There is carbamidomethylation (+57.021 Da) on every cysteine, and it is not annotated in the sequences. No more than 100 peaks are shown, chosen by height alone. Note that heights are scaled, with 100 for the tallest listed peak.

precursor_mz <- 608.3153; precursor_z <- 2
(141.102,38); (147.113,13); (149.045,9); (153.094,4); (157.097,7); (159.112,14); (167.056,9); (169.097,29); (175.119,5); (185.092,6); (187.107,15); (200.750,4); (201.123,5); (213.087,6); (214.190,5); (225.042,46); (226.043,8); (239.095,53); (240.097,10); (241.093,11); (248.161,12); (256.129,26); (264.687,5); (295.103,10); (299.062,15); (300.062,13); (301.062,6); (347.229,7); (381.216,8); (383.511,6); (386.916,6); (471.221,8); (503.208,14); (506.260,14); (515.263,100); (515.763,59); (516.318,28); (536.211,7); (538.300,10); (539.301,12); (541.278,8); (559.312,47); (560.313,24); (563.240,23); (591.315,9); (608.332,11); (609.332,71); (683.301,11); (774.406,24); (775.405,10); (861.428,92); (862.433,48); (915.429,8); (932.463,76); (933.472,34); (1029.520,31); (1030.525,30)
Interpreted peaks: 515.26 (y10++); 861.43 (y8); 932.46 (y9); 515.76 (y10++ iso1); 862.43 (y8 iso1); 559.31 (y5); 933.47 (y9 iso1); 1029.52 (y10); 1030.53 (y10 iso1); 169.10 (b2-H2O); 256.13 (int. SPA); 560.31 (y5 iso1); 774.41 (y7); 187.11 (b2); 506.26 (y10-H2O++); 159.11 (a2); 147.11 (y1); 248.16 (y2); 775.41 (y7 iso1); 915.43 (y9-NH3); 471.22 (int. PASTN); 157.10 (int. SP-CO); 347.23 (y3); 185.09 (int. SP); 213.09 (int. PD); 201.12 (int. VT)
Ranked matches:
- VSPASTNPDVTK, confident
Modifications: none
Formula: C51H86N14O20
Calculated mass: 1214.6143 Da
Cleavages seen: 8 of 11
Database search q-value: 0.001
Measured neutral mass: 1214.616 Da
Cleavage: one end was not made by the enzyme

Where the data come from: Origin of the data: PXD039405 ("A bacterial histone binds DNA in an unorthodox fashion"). Whole cell extracts or sucrose-gradient fractions digested with LysC/trypsin (iST PreOmics kit); nano-LC C18 with DMSO/formic acid gradients; data-dependent positive mode on Q Exactive (HCD) or LTQ Orbitrap Velos (CID); MaxQuant label-free quantification. Protease used: trypsin. The data were collected using HCD fragmentation.